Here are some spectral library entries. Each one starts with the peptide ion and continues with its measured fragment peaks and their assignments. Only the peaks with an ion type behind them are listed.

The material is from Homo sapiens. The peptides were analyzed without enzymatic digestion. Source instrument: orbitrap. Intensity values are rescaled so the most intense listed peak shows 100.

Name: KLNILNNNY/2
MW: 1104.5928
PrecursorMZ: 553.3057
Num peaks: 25
84.081 38 immonium K-NH3
86.097 78 immonium L/I
87.056 26 immonium N
101.108 4 a1
136.076 100 immonium Y
182.082 43 y1
200.139 4 int LN-CO
228.135 12 int LN
229.094 10 int NN
242.186 4 b2
279.098 4 y2-NH3
339.204 7 b3-NH3
341.220 8 int LNI
356.230 4 b3
393.140 4 y3-NH3
441.320 12 a4
452.288 5 b4-NH3
469.314 26 b4
565.372 4 b5-NH3
582.400 20 b5
679.413 6 b6-NH3
696.443 6 b6
793.455 5 b7-NH3
810.480 6 b7
924.524 5 b8
Certainty: very high

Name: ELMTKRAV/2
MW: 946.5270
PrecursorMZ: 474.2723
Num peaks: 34
72.082 9 immonium V
74.061 3 immonium T
84.045 5 immonium E-H2O
84.082 15 immonium K-NH3
86.097 18 immonium L/I
102.056 7 a1
104.053 37 immonium M
118.087 2 y1
205.101 2 int MT-CO
212.140 5 int TK-H2O
215.139 70 a2
217.137 3 int LM-CO
225.124 7 b2-H2O
230.152 3 int TK
233.096 3 int MT
243.134 22 b2
245.131 3 int LM
287.688 5 y5++
344.203 2 y6-H2O++
345.225 11 y3
356.163 6 b3-H2O
371.207 1 b6-H2O++
386.254 2 int TKR
406.728 3 b7-H2O++
457.211 2 b4-H2O
556.354 3 y5-H2O
557.346 3 y5-NH3
574.369 70 y5
687.398 5 y6-H2O
688.381 3 y6-NH3
705.408 100 y6
818.495 11 y7
830.454 19 b7
947.532 36 prec
Certainty: very high

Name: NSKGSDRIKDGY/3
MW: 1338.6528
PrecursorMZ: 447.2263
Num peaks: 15
136.076 100 immonium Y
174.088 14 a2
182.082 35 y1
202.083 5 b2
239.104 7 y2
482.226 3 y4
513.315 5 int DRIK
751.416 8 y6
953.468 4 y8
992.481 7 y9-H2O
1010.494 87 y9
1121.567 16 y10-NH3
1138.588 49 y10
1225.622 50 y11
1339.665 68 prec
Certainty: very high

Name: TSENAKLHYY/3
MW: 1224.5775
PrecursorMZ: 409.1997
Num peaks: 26
87.056 4 immonium N
102.056 5 immonium E
110.072 13 immonium H
136.076 100 immonium Y
161.092 12 a2
171.077 7 b2-H2O
182.081 15 y1
189.087 28 b2
199.071 2 int SE-H2O
217.082 17 int SE
251.151 9 int LH
301.131 5 int HY
331.124 3 int SEN
345.145 16 y2
379.245 2 int KLH
446.218 2 y7-NH3++
450.284 4 int AKLH
454.734 5 y7++
482.202 10 y3
519.254 2 y8++
595.284 6 y4
723.384 5 y5
794.424 7 y6
908.460 10 y7
1019.495 7 y8-H2O
1124.537 15 y9
Certainty: very high

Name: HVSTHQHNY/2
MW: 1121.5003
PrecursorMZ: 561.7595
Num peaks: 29
101.072 1 immonium Q
110.072 100 immonium H
136.076 3 immonium Y
182.081 1 y1
209.140 75 a2
237.135 45 b2
252.109 7 int HN
266.126 5 int HQ
279.099 5 y2-NH3
296.125 7 y2
324.164 1 b3
326.147 2 int STH
407.202 1 b4-H2O
414.200 1 b7++
416.162 1 y3-NH3
425.213 3 b4
433.185 20 y3
454.207 8 int STHQ
471.224 2 b8++
543.230 4 y4-H2O
672.324 2 b6-H2O
673.314 1 b6-NH3
690.333 16 b6
698.299 5 y5
827.394 1 b7
868.360 1 y7-H2O
869.358 4 y7-NH3
886.376 26 y7
985.448 7 y8
Certainty: very high